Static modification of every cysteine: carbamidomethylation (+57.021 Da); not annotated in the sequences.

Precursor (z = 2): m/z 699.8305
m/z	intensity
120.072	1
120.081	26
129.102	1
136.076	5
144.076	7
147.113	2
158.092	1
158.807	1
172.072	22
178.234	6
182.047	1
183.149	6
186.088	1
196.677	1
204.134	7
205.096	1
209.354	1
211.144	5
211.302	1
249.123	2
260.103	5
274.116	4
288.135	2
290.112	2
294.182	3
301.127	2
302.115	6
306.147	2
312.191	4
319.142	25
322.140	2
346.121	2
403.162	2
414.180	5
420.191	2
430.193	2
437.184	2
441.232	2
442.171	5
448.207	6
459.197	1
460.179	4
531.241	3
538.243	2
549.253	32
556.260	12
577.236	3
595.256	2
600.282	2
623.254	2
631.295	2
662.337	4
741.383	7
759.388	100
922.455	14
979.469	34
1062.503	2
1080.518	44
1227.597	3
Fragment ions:
imm(F): 120.081
y1-H2O: 129.102
imm(Y): 136.076
a2: 144.076
y1: 147.113
b2: 172.072
int(PI-CO): 183.149
y2: 204.134
int(GF): 205.096
int(PI): 211.144
int(FT): 249.123
int(GFT-H2O): 288.135
int(PIT-H2O): 294.182
b3-H2O: 301.127
b3-NH3: 302.115
int(GFT): 306.147
int(PIT): 312.191
b3: 319.142
int(TGY): 322.140
b4-NH3: 403.162
b4: 420.191
y4-H2O: 430.193
y4: 448.207
b5-H2O: 459.197
b5-NH3: 460.179
y5-H2O: 531.241
y5: 549.253
int(PITEN(+0.98)): 556.260
b6-NH3: 623.254
y6: 662.337
y7-H2O: 741.383
y7: 759.388
y8: 922.455
y9: 979.469
b10-H2O: 1062.503
b10: 1080.518
y11: 1227.597
Proposed sequence: NGFTGYPITEN(+0.98)GK [98%]
Molecular formula: C62H91N15O22; Calculated mass: 1397.6463 Da; Precursor mass error: +0.1 ppm

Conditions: The study covers Spodoptera frugiperda and Trichoplusia ni. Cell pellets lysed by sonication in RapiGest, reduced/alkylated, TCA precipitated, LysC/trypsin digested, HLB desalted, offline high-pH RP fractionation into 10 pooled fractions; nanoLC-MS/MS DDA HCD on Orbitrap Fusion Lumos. Proteins were cut into peptides with trypsin. Fragment m/z values are singly charged equivalents where a charge could be assigned, and as recorded otherwise.